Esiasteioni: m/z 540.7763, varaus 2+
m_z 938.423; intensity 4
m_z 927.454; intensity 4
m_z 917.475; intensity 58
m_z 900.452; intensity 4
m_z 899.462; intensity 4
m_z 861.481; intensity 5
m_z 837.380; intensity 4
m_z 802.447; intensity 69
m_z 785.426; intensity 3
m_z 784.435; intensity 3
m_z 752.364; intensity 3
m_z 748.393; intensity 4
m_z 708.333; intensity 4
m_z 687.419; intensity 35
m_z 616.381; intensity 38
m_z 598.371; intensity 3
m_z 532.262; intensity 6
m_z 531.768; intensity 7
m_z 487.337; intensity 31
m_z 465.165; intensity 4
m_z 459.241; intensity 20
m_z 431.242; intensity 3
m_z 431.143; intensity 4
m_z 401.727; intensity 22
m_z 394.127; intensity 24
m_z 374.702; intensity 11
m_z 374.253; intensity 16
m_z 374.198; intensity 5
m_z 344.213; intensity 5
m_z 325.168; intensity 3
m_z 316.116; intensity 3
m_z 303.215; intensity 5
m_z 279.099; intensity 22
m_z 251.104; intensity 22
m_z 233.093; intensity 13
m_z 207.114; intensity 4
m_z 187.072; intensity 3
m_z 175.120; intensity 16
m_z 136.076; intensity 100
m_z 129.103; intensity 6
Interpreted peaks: 175.12 -> y1 +R; 303.22 -> y2 +K; 374.25 -> y3 +A; 487.34 -> y4 +L; 616.38 -> y5 +E; 687.42 -> y6 +A; 344.21 -> y6 2+; 802.45 -> y7 +D; 401.73 -> y7 2+; 917.48 -> y8 +D; 459.24 -> y8 2+; 279.10 -> b2 +YD; 394.13 -> b3 +D; 465.17 -> b4 +A; 598.37 -> y5-H2O; 784.44 -> y7-H2O; 785.43 -> y7-NH3; 899.46 -> y8-H2O; 900.45 -> y8-NH3; 251.10 -> a2; 531.77 -> precursor-H2O 2+; 532.26 -> precursor-NH3 2+; 187.07 -> internal DA; 316.12 -> internal DAE; 431.14 -> internal DDAE; 136.08 -> Y immonium
Candidate peptides:
1. YDDAELAKR	90%
Modified residues: none
Theoretical neutral mass: 1079.5247 Da
Error: +12.3 ppm
Share of listed intensity explained: 88%
Precursor neutral mass: 1079.538 Da
Specificity: one end was not made by the enzyme
Residues the ladder does not order: none

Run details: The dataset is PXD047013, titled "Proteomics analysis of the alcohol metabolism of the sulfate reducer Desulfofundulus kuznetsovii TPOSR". The sample material stems from Desulfofundulus sp. TPOSR. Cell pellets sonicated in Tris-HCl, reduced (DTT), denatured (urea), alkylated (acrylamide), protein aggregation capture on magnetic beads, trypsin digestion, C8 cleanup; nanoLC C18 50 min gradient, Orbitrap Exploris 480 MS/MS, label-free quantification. The sample: strain: TPOSR (DSM 110707); genome: GCF_011393055.1; material: cells; treatment: methanol (20 mM) as electron donor; time: mid-exponential phase. Proteolysis was carried out with trypsin. MS/MS on Orbitrap Exploris 480, fragmentation by HCD.